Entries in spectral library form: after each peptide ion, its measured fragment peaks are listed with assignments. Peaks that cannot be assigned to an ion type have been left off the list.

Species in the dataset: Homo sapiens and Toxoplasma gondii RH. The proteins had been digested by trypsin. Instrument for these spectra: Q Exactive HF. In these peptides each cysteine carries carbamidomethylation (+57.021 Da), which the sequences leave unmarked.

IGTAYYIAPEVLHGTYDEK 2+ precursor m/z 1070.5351
325.187	2	b4-H2O
327.137	1	int. YY
393.179	2	int. GTAY
398.170	4	int. AYY
440.216	1	int. YYI
478.267	2	a5
488.251	2	b5-H2O
506.262	2	b5
511.253	2	int. AYYI
576.317	2	int. PEVLH
641.333	4	a6
651.317	7	b6-H2O
669.319	3	b6
712.314	13	y6
734.388	2	b14-H2O++
849.377	27	y7
962.462	12	y8
1061.533	10	y9
1190.585	8	y10
1269.607	12	y11-H2O
1287.624	100	y11
1340.641	13	y12-H2O
1358.657	74	y12
1471.752	35	y13
1634.808	20	y14
Confidence: secure

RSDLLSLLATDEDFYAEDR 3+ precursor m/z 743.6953
120.081	3	Imm-F
136.076	2	Imm-Y
175.119	4	y1
201.124	1	int. LS
217.082	1	int. TD
290.147	5	y2
327.683	3	b6-H2O++
359.166	3	b3
360.105	2	int. DED
384.225	5	b7-H2O++
419.191	5	y3
449.772	2	b8++
461.154	1	int. TDED
472.255	5	b4
490.227	15	y4
585.337	9	b5
644.371	2	a6
653.289	24	y5
672.370	38	b6
757.457	31	a7
767.440	8	b7-H2O
785.453	100	b7
800.357	51	y6
870.543	21	a8
898.538	52	b8
915.379	37	y7
941.580	12	a9
969.576	34	b9
1026.414	13	y8-H2O
1044.428	48	y8
1159.457	52	y9
1185.655	10	b11
1242.490	10	y10-H2O
1260.504	67	y10
1313.528	17	y11-H2O
1331.540	53	y11
1426.612	12	y12-H2O
1429.717	19	b13
Confidence: secure